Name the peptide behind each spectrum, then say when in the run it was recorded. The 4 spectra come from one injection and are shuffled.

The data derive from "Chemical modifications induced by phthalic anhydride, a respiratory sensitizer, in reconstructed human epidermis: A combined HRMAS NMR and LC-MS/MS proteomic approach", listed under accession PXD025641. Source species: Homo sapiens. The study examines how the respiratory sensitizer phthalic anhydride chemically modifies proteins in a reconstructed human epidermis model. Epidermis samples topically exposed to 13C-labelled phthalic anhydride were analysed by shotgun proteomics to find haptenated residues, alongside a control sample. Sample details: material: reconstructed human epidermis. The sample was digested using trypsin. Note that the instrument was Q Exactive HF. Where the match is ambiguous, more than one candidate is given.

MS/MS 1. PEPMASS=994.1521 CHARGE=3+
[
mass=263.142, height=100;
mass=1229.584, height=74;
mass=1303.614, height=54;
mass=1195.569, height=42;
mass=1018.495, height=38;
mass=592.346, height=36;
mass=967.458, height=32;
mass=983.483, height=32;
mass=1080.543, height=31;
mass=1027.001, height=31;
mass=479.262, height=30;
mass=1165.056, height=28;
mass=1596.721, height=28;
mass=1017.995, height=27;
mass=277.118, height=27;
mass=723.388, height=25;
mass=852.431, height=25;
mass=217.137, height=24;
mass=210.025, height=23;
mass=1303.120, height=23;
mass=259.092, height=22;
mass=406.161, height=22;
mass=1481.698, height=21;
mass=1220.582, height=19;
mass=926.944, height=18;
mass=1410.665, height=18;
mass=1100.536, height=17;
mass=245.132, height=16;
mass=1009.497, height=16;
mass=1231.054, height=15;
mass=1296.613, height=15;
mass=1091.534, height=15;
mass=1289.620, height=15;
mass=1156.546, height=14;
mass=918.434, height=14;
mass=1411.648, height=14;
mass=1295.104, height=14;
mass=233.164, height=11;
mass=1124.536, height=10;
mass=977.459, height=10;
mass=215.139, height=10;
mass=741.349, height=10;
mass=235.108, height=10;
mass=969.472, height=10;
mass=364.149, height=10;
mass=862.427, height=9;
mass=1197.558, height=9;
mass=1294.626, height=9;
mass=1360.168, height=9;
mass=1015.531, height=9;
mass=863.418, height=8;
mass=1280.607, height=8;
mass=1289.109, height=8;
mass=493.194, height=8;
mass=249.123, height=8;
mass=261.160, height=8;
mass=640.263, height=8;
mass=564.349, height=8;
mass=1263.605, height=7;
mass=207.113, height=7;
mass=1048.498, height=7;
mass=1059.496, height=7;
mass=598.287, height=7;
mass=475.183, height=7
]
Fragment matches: 263.142 -> y2 | 479.262 -> b4 | 592.346 -> b5 | 723.388 -> b6 | 852.431 -> b7 | 967.458 -> b8 | 1080.543 -> b9 | 1195.569 -> b10 | 598.287 -> b10^2 | 1296.613 -> b11 | 1410.665 -> b12 | 1481.698 -> b13 | 741.349 -> b13^2 | 1596.721 -> b14 | 926.944 -> b16^2 | 983.483 -> b17^2 | 1027.001 -> b18^2 | 1100.536 -> b19^2 | 1165.056 -> b20^2 | 1229.584 -> b21^2 | 1303.120 -> b22^2 | 245.132 -> y2-18 | 918.434 -> b16-17^2 | 1017.995 -> b18-18^2 | 1018.495 -> b18-17^2 | 1091.534 -> b19-18^2 | 1156.546 -> b20-17^2 | 1220.582 -> b21-18^2 | 564.349 -> a5 | 207.113 -> int. SF-28 | 233.164 -> int. FI-28 | 235.108 -> int. SF | 249.123 -> int. FE-28 | 259.092 -> int. EE | 261.160 -> int. FI | 277.118 -> int. FE | 364.149 -> int. SFE | 406.161 -> int. FEE | 493.194 -> int. SFEE | 1303.614 -> b22^2 iso1
Peptide: VIEHIMEDLDTNADKQLSFEEFIML
Confidence: firm, 99%
Could also be: none in contention
Retention time: 138.4 min

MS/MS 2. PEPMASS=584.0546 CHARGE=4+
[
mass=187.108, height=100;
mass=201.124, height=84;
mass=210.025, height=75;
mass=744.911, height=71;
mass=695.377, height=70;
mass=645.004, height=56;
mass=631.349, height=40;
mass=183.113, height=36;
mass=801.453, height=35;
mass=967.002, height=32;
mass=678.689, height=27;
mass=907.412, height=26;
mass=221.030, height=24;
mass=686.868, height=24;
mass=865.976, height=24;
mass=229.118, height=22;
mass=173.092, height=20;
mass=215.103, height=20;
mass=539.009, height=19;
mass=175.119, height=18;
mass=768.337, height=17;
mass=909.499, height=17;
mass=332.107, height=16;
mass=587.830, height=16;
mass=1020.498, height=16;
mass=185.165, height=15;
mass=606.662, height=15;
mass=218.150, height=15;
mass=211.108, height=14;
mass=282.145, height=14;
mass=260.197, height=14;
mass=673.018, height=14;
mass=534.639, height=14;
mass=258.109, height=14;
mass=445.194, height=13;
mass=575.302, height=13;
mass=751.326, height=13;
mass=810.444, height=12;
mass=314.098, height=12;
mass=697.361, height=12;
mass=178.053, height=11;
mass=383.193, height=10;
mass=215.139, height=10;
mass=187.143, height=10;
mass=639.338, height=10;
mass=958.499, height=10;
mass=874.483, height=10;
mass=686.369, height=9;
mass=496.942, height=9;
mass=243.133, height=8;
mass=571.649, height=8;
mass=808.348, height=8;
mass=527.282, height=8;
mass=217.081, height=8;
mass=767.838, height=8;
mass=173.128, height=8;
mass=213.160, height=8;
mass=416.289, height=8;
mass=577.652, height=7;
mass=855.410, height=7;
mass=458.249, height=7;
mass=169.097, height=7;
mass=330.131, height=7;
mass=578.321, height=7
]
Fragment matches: 175.119 -> y1 | 587.830 -> y10^2 | 631.349 -> y11^2 | 695.377 -> y12^2 | 744.911 -> y13^2 | 496.942 -> y13^3 | 801.453 -> y14^2 | 534.639 -> y14^3 | 865.976 -> y15^2 | 577.652 -> y15^3 | 909.499 -> y16^2 | 606.662 -> y16^3 | 967.002 -> y17^2 | 645.004 -> y17^3 | 678.689 -> y18^3 | 229.118 -> b2 | 686.369 -> y12-18^2 | 686.868 -> y12-17^2 | 958.499 -> y17-17^2 | 211.108 -> b2-18 | 282.145 -> b3-18 | 383.193 -> b4-18 | 201.124 -> a2 | 173.092 -> int. AT | 185.165 -> int. LV-28 | 213.160 -> int. LV | 215.139 -> int. EL-28 | 217.081 -> int. TN(+0.98) | 243.133 -> int. EL | 314.098 -> int. N(+0.98)SE-18 | 332.107 -> int. N(+0.98)SE | 445.194 -> int. N(+0.98)SEL
Peptide: EVATN(+0.98)SELVQSGKSEISELRR
Confidence: good, 95%
Could also be: none in contention
Retention time: 90.7 min

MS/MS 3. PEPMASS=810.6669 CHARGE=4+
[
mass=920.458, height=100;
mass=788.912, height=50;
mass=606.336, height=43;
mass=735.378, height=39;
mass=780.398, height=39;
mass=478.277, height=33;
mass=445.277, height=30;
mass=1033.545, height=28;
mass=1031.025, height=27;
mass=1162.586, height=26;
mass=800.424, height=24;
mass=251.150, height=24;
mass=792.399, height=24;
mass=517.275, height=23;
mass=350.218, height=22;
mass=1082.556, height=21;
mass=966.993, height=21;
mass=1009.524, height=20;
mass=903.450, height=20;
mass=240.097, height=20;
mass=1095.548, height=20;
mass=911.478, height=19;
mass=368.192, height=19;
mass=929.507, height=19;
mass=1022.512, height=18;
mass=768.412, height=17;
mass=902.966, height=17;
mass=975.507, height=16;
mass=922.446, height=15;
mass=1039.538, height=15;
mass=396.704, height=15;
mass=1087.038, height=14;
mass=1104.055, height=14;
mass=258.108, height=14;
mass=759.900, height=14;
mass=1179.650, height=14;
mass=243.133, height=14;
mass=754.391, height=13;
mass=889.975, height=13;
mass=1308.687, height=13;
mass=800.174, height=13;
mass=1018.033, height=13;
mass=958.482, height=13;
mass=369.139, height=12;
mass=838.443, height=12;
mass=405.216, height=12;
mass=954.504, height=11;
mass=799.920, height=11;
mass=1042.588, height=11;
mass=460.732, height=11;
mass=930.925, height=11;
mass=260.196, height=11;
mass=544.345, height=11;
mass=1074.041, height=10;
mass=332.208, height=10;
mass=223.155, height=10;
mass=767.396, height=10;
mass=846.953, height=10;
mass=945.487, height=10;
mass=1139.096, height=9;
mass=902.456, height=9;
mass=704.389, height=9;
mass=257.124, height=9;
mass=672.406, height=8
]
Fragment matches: 260.196 -> y2 | 445.277 -> y4 | 544.345 -> y5 | 672.406 -> y6 | 929.507 -> y8 | 1042.588 -> y9 | 1179.650 -> y10 | 1308.687 -> y11 | 704.389 -> y12^2 | 768.412 -> y13^2 | 846.953 -> y14^2 | 911.478 -> y15^2 | 975.507 -> y16^2 | 1039.538 -> y17^2 | 1104.055 -> y18^2 | 251.150 -> b2 | 350.218 -> b3 | 478.277 -> b4 | 606.336 -> b5 | 735.378 -> b6 | 368.192 -> b6^2 | 792.399 -> b7 | 396.704 -> b7^2 | 920.458 -> b8 | 460.732 -> b8^2 | 1033.545 -> b9 | 517.275 -> b9^2 | 1162.586 -> b10 | 759.900 -> y13-17^2 | 838.443 -> y14-17^2 | 902.966 -> y15-17^2 | 966.993 -> y16-17^2 | 1031.025 -> y17-17^2 | 1095.548 -> y18-17^2 | 332.208 -> b3-18 | 902.456 -> b8-18 | 223.155 -> a2 | 240.097 -> int. QE-18 | 243.133 -> int. LE | 257.124 -> int. QQ | 258.108 -> int. QE
Peptide: HLVQQEGQLEQQER(+0.98)QVEHLEQQVGQLK
Confidence: good, 90%
Could also be: none in contention
Retention time: 120.3 min

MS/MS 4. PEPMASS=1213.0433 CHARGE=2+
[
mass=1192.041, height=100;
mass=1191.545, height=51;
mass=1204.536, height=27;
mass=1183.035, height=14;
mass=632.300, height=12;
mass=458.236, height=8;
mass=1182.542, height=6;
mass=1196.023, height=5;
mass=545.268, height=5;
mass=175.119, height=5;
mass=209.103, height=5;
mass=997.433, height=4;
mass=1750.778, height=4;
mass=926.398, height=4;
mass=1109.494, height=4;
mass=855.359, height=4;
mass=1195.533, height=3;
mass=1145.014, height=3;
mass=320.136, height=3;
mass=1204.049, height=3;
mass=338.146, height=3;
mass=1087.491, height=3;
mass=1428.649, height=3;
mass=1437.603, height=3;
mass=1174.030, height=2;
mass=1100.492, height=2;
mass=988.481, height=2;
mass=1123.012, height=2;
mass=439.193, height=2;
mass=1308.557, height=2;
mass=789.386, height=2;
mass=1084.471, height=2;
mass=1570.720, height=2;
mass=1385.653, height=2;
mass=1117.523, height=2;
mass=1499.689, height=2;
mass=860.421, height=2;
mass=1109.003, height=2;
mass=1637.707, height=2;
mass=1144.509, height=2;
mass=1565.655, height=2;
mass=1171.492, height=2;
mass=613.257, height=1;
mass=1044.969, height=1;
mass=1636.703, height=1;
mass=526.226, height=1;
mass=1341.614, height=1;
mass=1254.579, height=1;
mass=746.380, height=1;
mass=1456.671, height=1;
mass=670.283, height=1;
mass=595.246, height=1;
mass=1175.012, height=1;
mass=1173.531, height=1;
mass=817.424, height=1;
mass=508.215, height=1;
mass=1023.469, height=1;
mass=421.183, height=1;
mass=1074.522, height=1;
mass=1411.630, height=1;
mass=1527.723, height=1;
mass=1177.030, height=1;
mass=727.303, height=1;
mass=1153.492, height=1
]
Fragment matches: 175.119 -> y1 | 458.236 -> y4 | 545.268 -> y5 | 632.300 -> y6 | 789.386 -> y7 | 860.421 -> y8 | 988.481 -> y9 | 1117.523 -> y10 | 1254.579 -> y11 | 1341.614 -> y12 | 1428.649 -> y13 | 1499.689 -> y14 | 1570.720 -> y15 | 1144.509 -> y23^2 | 209.103 -> b2 | 338.146 -> b3 | 439.193 -> b4 | 526.226 -> b5 | 613.257 -> b6 | 670.283 -> b7 | 727.303 -> b8 | 855.359 -> b9 | 926.398 -> b10 | 997.433 -> b11 | 1084.471 -> b12 | 1171.492 -> b13 | 1308.557 -> b14 | 1437.603 -> b15 | 1565.655 -> b16 | 1636.703 -> b17 | 1100.492 -> y10-17 | 1411.630 -> y13-17 | 320.136 -> b3-18 | 421.183 -> b4-18 | 508.215 -> b5-18 | 595.246 -> b6-18 | 1153.492 -> b13-18 | 1204.536 -> p-17^2 | 1145.014 -> y23^2 iso1 | 1637.707 -> b17 iso1
Peptide: HAETSSGGQAASSHEQAR(+0.98)SSPGER
Confidence: good, 90%
Could also be: none in contention
Retention time: 22.0 min